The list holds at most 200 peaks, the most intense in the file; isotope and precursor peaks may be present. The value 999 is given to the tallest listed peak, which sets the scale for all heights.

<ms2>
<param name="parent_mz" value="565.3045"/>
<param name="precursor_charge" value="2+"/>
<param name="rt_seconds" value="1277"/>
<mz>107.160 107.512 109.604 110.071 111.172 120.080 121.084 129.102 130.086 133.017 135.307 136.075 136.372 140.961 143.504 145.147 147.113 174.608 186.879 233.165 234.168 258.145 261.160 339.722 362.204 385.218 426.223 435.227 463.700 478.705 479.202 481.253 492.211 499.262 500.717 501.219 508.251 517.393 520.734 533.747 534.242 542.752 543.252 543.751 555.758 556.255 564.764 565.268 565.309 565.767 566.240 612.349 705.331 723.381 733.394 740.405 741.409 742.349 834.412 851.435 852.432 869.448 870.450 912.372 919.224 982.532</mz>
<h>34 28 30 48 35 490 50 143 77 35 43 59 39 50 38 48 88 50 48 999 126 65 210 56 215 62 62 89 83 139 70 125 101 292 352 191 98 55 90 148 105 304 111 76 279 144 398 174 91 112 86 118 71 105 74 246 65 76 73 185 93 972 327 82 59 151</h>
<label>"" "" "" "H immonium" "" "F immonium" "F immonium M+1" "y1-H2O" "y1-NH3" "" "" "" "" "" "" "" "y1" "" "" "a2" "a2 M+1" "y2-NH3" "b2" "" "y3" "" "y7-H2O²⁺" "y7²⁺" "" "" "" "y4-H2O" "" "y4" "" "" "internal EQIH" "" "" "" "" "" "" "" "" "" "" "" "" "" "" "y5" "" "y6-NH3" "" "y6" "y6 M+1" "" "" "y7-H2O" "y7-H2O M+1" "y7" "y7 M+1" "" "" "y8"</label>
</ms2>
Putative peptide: FIEQIHSQK - confident
Chemical formula: C51H80N14O15; Error: +1.5 ppm; From protein: Aspartate kinase (Fjoh_2575, A5FGQ9); Location: 480-488; Organism: Flavobacterium johnsoniae; Order not fixed by the main ion series: S7-Q8

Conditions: The sample is from Flavobacterium johnsoniae UW101. The sample: strain: UW101; extract: SDS-PAGE gel bands, trypsin digest. Proteolysis: trypsin. Analysis was carried out on Orbitrap Fusion Lumos.